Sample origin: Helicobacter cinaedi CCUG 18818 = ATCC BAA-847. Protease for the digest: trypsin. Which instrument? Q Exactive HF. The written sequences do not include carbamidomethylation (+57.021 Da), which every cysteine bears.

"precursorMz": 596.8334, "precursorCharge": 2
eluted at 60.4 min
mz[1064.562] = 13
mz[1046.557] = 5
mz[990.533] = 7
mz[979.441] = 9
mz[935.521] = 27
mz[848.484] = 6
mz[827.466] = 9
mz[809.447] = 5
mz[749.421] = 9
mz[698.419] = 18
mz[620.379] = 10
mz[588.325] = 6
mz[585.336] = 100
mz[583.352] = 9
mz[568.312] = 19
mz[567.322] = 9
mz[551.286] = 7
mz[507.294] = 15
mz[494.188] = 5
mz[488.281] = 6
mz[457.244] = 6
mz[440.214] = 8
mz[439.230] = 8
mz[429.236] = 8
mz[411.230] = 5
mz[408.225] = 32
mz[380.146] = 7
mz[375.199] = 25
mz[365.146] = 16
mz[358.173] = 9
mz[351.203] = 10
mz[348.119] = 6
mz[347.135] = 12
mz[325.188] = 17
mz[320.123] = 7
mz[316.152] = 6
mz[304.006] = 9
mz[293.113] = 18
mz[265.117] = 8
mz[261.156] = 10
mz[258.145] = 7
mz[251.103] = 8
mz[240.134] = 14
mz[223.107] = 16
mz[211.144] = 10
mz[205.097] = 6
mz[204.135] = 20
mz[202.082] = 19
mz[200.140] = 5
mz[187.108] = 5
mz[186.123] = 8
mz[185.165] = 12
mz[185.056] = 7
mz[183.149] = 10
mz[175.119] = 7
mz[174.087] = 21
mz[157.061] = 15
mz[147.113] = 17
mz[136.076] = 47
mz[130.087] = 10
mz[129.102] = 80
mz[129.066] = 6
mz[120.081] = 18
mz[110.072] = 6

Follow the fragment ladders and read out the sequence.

Precursor m/z = 596.8334, charge = 2+, neutral mass = 1191.652 Da.

Take water plus a proton (19.018) as the start and read the y series from the C-terminus:
y1 147.113: +128.095 = K
y2 204.135: +57.022 = G
y3 351.203: +147.068 = F
y4 408.225: +57.022 = G
y5 507.294: +99.069 = V
y6 620.379: +113.085 = L/I
y7 749.421: +129.042 = E
y8 848.484: +99.063 = V
y9 935.521: +87.037 = S
y10 1064.562: +129.041 = tentatively E
From the last y ion up to MH+: 128.10 = K

b series, N-terminal end first, starting from the mass of a proton (1.007):
b2 258.145: +257.138 = possibly E + K, or R + T
b ion 1046.557: +788.412 = residues left unassigned
Whole peptide (MH+, less water) minus the last b ion: 128.09 = K

Result: K[129.041 Da]SVELVGFGK, incomplete where a mass is shown. Leu and Ile weigh the same, so both are written L.

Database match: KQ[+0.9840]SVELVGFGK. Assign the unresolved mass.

Q[+0.9840] weighs 129.043, for the gap of 129.041.
Peptide mass: 1191.650 Da (calculated).

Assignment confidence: near certain
Annotated peaks: 120.081: imm. F | 129.102: y1-H2O | 130.087: y1-NH3 | 147.113: y1 | 186.123: y2-H2O | 187.108: y2-NH3 | 204.135: y2 | 240.134: b2-H2O | 258.145: b2 | 316.152: Q[+0.9840]SV internal | 351.203: y3 | 408.225: y4 | 429.236: SVEL internal | 507.294: y5 | 588.325: precursor-NH3^2 | 620.379: y6 | 749.421: y7 | 848.484: y8 | 935.521: y9 | 1046.557: b10 | 1064.562: y10